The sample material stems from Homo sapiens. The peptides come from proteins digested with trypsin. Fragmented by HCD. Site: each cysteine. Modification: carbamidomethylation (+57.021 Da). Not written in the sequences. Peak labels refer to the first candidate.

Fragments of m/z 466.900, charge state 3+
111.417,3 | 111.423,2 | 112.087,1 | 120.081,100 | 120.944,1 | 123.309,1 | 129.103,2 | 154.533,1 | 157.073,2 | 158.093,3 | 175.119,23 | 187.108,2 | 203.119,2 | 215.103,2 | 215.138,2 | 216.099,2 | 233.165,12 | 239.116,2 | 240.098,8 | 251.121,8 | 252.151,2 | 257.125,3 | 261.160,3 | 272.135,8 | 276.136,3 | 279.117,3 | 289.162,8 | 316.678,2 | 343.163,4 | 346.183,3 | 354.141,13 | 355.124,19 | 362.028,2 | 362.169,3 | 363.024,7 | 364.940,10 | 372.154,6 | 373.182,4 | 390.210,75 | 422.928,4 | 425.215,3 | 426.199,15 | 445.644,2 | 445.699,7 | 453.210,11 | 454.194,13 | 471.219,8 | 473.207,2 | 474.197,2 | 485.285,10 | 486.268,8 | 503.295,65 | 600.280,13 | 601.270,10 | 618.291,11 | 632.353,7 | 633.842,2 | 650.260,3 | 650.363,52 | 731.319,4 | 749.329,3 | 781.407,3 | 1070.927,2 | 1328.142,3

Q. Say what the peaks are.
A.
  175.119 y1 +R
  289.162 y2 +N
  390.210 y3 +T
  503.295 y4 +L
  252.151 y4++
  650.363 y5 +F
  781.407 y6 +M
  257.125 b2 +QQ
  372.154 b3 +D
  471.219 b4 +V
  618.291 b5 +F
  749.329 b6 +M
  158.093 y1-NH3
  272.135 y2-NH3
  373.182 y3-NH3
  485.285 y4-H2O
  486.268 y4-NH3
  632.353 y5-H2O
  316.678 y5-H2O++
  239.116 b2-H2O
  240.098 b2-NH3
  354.141 b3-H2O
  355.124 b3-NH3
  453.210 b4-H2O
  454.194 b4-NH3
  600.280 b5-H2O
  731.319 b6-H2O
  187.108 internal-DV-CO
  215.103 internal-DV
  215.138 internal-LT
  216.099 internal-TN
  233.165 internal-FL-CO
  251.121 internal-FM-CO
  261.160 internal-FL
  279.117 internal-FM
  343.163 internal-QDV
  362.169 internal-DVF
  112.087 imm. R-NH3
  120.081 imm. F

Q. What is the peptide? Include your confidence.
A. QQDVFMFLTNR - high, 99%

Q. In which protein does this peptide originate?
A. Procollagen-lysine,2-oxoglutarate 5-dioxygenase 1 (PLOD1, Q02809), residues 489 to 499.

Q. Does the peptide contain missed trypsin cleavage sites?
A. No missed cleavages.

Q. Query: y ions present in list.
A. y1, y2, y3, y4, y5 and y6.

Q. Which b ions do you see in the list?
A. b2, b3, b4, b5 and b6.